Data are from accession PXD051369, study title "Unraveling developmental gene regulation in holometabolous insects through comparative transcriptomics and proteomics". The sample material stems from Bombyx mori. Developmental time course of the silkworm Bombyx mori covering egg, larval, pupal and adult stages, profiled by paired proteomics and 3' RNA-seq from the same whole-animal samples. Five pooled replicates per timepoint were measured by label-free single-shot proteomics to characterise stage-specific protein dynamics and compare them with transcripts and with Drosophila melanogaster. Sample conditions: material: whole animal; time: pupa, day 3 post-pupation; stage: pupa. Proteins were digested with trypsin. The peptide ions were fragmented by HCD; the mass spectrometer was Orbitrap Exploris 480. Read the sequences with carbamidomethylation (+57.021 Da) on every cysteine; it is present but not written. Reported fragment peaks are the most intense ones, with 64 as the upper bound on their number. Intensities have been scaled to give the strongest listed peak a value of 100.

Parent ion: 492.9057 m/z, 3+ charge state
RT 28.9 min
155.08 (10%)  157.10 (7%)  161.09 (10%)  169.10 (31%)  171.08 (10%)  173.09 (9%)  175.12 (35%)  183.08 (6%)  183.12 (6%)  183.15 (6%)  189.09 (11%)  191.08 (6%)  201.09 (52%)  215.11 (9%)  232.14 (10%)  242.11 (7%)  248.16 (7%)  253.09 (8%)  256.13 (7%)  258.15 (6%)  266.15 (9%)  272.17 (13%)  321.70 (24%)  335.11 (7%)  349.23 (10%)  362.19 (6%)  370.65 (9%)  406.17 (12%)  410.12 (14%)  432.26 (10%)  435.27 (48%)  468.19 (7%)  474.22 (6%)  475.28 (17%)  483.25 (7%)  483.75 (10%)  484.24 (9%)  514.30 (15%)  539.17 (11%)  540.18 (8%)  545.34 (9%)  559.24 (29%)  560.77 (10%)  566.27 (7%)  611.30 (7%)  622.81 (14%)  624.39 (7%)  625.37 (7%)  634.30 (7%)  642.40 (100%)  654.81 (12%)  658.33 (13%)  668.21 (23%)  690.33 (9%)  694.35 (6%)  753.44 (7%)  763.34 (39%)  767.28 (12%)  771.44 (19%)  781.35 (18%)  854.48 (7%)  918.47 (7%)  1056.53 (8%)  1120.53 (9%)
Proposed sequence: PASTSDM[+15.9949]EPLREK (0.99)
Modifications: oxidation on M7; Error: +1.8 ppm; Intensity explained: 39%; Bonds covered: 9 of 12; Taxon: Bombyx mori; Order not fixed by the main ion series: S5-D6, R11-K13
Peaks accounted for: 432.26 y3 | 545.34 y4 | 642.40 y5 | 321.70 y5 2+ | 771.44 y6 | 918.47 y7 | 1120.53 y9 | 560.77 y9 2+ | 611.30 y10 2+ | 654.81 y11 2+ | 690.33 y12 2+ | 169.10 b2 | 256.13 b3 | 559.24 b6 | 258.15 y2-H2O | 624.39 y5-H2O | 625.37 y5-NH3 | 753.44 y6-H2O | 854.48 y7-CH4SO | 1056.53 y9-CH4SO | 622.81 y11-CH4SO 2+ | 658.33 y12-CH4SO 2+